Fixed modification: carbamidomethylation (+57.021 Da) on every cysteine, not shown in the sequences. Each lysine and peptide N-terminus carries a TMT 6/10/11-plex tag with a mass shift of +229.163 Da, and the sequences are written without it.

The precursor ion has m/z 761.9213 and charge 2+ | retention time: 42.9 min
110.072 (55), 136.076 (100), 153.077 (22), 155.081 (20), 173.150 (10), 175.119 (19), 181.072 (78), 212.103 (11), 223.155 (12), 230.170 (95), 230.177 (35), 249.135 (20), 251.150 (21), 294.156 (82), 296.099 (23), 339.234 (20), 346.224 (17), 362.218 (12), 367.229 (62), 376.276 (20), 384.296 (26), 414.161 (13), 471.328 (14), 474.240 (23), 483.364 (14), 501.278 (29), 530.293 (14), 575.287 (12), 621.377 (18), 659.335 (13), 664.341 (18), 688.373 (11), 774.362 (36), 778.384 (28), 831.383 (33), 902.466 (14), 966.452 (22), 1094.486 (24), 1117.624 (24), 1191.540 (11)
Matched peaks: 230.170 = whole tag, 474.240 = b2+, 376.276 = y1+, 621.377 = y4+, 902.466 = b6+, 575.287 = b3+, 688.373 = b4+
Suggested sequence: EDTIVDGTSK - 0.90
PTMs: only the fixed ones | Mass error: -0.8 ppm | Bond coverage: 5 of 9 | Taxon: Homo sapiens

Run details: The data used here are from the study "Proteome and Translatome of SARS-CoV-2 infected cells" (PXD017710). The biological source of the sample is Homo sapiens. Experimental condition: run type: fraction series; material: cells; fraction: 2. The proteins underwent trypsin digestion. For these measurements the instrument was Q Exactive HF and fragmentation was done by HCD.